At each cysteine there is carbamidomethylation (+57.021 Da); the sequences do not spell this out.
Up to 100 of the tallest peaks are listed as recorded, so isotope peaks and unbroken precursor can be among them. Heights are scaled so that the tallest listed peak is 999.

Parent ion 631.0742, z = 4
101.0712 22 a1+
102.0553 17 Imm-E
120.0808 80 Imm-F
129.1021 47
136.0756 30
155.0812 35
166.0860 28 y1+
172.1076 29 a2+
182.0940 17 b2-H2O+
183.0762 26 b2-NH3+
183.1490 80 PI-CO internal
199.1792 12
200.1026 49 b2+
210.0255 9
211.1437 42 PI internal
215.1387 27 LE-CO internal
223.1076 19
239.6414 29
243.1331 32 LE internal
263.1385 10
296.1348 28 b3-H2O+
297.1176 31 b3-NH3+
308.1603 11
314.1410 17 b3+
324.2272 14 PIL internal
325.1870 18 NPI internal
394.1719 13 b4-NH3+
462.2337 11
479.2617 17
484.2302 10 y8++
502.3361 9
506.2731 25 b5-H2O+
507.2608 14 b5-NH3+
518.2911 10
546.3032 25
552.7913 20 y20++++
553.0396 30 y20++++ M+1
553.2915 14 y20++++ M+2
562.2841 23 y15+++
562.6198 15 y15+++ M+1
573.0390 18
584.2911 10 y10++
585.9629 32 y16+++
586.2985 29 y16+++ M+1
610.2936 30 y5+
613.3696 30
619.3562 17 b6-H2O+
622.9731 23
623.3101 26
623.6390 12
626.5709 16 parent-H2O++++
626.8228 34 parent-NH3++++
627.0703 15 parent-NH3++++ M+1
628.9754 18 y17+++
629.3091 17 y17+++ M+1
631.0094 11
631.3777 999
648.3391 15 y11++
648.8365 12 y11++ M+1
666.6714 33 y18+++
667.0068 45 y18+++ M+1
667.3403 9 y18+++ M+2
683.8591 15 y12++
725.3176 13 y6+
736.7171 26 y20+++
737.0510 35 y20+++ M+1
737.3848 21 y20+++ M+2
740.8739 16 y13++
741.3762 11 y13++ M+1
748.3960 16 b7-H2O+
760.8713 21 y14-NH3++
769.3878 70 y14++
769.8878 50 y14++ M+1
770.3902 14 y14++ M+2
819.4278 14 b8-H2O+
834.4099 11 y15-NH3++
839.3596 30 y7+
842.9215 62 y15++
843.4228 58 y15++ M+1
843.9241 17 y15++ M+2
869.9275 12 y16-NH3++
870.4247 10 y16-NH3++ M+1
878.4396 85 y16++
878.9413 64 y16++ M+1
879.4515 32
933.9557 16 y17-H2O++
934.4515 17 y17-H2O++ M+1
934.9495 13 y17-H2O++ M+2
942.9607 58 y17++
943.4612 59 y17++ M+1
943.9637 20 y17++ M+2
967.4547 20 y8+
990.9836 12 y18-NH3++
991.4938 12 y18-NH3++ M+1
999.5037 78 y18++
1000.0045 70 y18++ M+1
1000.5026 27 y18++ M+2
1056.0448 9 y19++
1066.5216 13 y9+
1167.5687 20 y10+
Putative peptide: QANPILEAFGNAKTVKNDNSSRF (99%)
Formula: C109H173N33O36; Monoisotopic mass: 2520.2721 Da; Precursor mass error: -1.7 ppm; Share of listed intensity explained: 60%; Cleavages seen: 18 of 22; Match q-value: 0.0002; Neutral mass: 2520.268 Da

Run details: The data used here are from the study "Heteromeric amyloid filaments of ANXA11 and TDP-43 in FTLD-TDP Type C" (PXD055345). Taxonomy: Homo sapiens. Conditions of this sample: material: prefrontal cortex, sarkosyl-insoluble filament extract; clinical group: FTLD-TDP type C; extract: sarkosyl-insoluble, chymotrypsin digest; fraction: 2. The protein sample was treated with chymotrypsin for digestion. Note that the data were acquired on Q Exactive Plus with HCD fragmentation.